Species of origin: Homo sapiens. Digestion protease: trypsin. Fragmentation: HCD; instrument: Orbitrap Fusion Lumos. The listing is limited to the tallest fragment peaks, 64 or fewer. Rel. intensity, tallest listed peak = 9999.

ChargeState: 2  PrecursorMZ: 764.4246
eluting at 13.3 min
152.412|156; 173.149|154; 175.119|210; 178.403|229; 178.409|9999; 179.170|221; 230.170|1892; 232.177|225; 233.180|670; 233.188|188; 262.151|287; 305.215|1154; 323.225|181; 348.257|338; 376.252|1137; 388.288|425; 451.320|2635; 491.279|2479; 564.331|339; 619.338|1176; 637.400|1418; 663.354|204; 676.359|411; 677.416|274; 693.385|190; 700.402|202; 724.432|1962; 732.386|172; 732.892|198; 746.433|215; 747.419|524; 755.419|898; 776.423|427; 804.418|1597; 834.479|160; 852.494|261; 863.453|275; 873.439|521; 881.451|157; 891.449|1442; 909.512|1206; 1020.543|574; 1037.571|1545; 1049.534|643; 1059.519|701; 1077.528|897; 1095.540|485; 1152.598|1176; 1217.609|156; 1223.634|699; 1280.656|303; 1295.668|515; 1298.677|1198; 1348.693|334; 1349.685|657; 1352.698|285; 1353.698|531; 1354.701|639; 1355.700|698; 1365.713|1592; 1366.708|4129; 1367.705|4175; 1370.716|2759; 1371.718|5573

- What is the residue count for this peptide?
  Residue count: 8.

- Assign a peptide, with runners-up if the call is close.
  [+304.2071]-ADQGQSWK[+304.2071] - 99%

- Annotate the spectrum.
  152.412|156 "?"; 173.149|154 "?"; 175.119|210 "?"; 178.403|229 "?"; 178.409|9999 "?"; 179.170|221 "?"; 230.170|1892 "?"; 232.177|225 "?"; 233.180|670 "?"; 233.188|188 "?"; 262.151|287 "?"; 305.215|1154 "tag ion"; 323.225|181 "?"; 348.257|338 "a1"; 376.252|1137 "b1"; 388.288|425 "?"; 451.320|2635 "y1"; 491.279|2479 "b2"; 564.331|339 "?"; 619.338|1176 "b3"; 637.400|1418 "y2"; 663.354|204 "?"; 676.359|411 "b4"; 677.416|274 "?"; 693.385|190 "?"; 700.402|202 "?"; 724.432|1962 "y3"; 732.386|172 "?"; 732.892|198 "?"; 746.433|215 "?"; 747.419|524 "?"; 755.419|898 "p-H2O++"; 776.423|427 "a5"; 804.418|1597 "b5"; 834.479|160 "y4-H2O"; 852.494|261 "y4"; 863.453|275 "a6"; 873.439|521 "b6-H2O"; 881.451|157 "?"; 891.449|1442 "b6"; 909.512|1206 "y5"; 1020.543|574 "y6-NH3"; 1037.571|1545 "y6"; 1049.534|643 "a7"; 1059.519|701 "b7-H2O"; 1077.528|897 "b7"; 1095.540|485 "?"; 1152.598|1176 "y7"; 1217.609|156 "?"; 1223.634|699 "?"; 1280.656|303 "?"; 1295.668|515 "?"; 1298.677|1198 "?"; 1348.693|334 "?"; 1349.685|657 "?"; 1352.698|285 "?"; 1353.698|531 "?"; 1354.701|639 "?"; 1355.700|698 "?"; 1365.713|1592 "?"; 1366.708|4129 "?"; 1367.705|4175 "?"; 1370.716|2759 "?"; 1371.718|5573 "?"

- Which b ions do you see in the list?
  b1, b2, b3, b4, b5, b6 and b7.

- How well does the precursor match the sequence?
  Taking 764.4242 as the calculated m/z, the error equals +0.5 ppm.